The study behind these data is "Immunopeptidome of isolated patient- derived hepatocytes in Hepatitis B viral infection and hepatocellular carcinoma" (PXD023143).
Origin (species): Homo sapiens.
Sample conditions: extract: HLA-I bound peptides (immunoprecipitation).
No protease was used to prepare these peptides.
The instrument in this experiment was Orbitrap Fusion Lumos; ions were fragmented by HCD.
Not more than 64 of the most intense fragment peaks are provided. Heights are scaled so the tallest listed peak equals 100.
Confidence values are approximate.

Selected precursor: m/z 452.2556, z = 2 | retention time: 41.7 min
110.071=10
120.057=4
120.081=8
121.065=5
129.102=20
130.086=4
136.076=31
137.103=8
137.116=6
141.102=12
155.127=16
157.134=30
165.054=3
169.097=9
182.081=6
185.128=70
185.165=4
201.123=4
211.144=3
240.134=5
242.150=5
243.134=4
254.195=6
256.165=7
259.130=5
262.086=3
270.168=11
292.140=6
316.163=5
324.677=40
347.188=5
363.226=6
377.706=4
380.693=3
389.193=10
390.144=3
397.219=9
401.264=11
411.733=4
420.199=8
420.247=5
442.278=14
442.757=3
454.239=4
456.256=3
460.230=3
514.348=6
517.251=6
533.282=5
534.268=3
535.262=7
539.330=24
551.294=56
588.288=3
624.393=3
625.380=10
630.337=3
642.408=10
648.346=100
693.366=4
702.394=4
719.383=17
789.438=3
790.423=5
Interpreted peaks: 397.219 y3, 454.239 y4, 551.294 y5, 648.346 y6, 324.677 y6(2+), 719.383 y7, 790.423 y8, 185.128 b2, 256.165 b3, 242.150 y2-18, 243.134 y2-17, 534.268 y5-17, 316.163 y6-17(2+), 377.706 b8-18(2+), 157.134 a2, 141.102 int AP-28, 169.097 int AP, 240.134 int AAP, 292.140 int PGH, 389.193 int PPGH, 420.199 int PGHQ, 517.251 int PPGHQ, 110.071 imm. H
Suggested sequence: LAAPPGHQL - 99%
Mods: none
Chemical formula: C41H66N12O11
Calculated monoisotopic mass: 902.4974 Da
Precursor mass error: -0.8 ppm
Intensity explained: 59%
Bond coverage: 6 of 8
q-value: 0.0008
Protein: Alpha-2-HS-glycoprotein (AHSG, P02765)
Measured neutral mass: 902.497 Da
Order not fixed by the main ion series: H7-L9